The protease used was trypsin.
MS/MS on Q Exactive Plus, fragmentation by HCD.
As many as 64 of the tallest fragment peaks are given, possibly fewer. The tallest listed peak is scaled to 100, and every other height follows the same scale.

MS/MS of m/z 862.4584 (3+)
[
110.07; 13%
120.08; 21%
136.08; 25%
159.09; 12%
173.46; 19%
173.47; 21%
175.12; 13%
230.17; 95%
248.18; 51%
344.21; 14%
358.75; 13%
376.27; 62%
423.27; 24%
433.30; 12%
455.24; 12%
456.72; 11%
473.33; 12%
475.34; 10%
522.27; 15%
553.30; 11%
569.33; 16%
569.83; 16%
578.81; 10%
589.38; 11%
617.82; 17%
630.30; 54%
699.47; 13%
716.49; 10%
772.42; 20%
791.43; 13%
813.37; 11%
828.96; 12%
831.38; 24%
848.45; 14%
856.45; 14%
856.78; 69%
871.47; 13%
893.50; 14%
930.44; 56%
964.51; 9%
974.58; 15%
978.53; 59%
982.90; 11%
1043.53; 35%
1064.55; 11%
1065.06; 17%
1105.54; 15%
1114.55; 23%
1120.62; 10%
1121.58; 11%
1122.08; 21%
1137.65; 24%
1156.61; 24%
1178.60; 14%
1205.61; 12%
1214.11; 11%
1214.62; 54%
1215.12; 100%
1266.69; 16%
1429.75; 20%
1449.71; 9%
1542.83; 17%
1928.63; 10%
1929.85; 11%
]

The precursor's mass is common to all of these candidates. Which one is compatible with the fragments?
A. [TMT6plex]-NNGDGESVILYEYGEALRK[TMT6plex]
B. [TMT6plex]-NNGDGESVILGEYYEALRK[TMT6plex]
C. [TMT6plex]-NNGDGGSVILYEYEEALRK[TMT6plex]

C = [TMT6plex]-NNGDGGSVILYEYEEALRK[TMT6plex]. For the b and y ions, the match counts are 10 for A, 10 for B and 20 for C.

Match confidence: very high, 99%
Matched peaks:
136.08 imm(Y)
230.17 intact tag
344.21 b1
358.75 y4(2+)
376.27 y1
423.27 y5(2+)
569.33 y7(2+)
569.83 y7(2+) 13C
630.30 b4
699.47 y4-17
716.49 y4
813.37 b7-18
831.38 b7
856.45 parent-18(3+)
856.78 parent-17(3+)
930.44 b8
974.58 y6
978.53 y15(2+)
1043.53 b9
1064.55 y17(2+)
1105.54 b18(2+)
1120.62 y7-17
1121.58 y18(2+)
1122.08 y18(2+) 13C
1137.65 y7
1156.61 b10
1266.69 y8
1429.75 y9
1542.83 y10